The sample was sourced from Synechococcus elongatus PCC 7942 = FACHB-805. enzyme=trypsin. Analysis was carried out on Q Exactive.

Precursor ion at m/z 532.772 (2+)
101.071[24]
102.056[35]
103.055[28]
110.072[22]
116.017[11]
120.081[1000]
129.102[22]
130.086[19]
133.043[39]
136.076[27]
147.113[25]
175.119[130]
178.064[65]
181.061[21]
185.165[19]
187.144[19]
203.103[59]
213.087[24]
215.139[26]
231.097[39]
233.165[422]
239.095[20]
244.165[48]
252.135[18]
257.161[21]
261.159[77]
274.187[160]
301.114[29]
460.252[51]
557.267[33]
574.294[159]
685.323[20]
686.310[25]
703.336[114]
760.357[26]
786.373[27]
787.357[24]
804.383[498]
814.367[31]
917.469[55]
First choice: FLTENGEVR
How sure: 0.99
Molecular formula: C46H73N13O16 | Calculated monoisotopic mass: 1063.5298 Da | Intensity explained: 87% | Backbone bonds with an ion: 7 of 8 | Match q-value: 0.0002 | Precursor neutral mass: 1063.529 Da | Residues whose order the peaks leave open: G6-E7
Interpreted peaks: imm E (102.056) | imm F (120.081) | y1 (175.119) | internal-LT-CO (187.144) | internal-TE-CO (203.103) | internal-TE-H2O (213.087) | internal-LT (215.139) | internal-TE (231.097) | a2 (233.165) | y2-NH3 (257.161) | b2 (261.159) | y2 (274.187) | internal-ENG (301.114) | y4 (460.252) | y5-NH3 (557.267) | y5 (574.294) | y6-H2O (685.323) | y6-NH3 (686.310) | y6 (703.336) | y7-H2O (786.373) | y7-NH3 (787.357) | y7 (804.383) | y8 (917.469)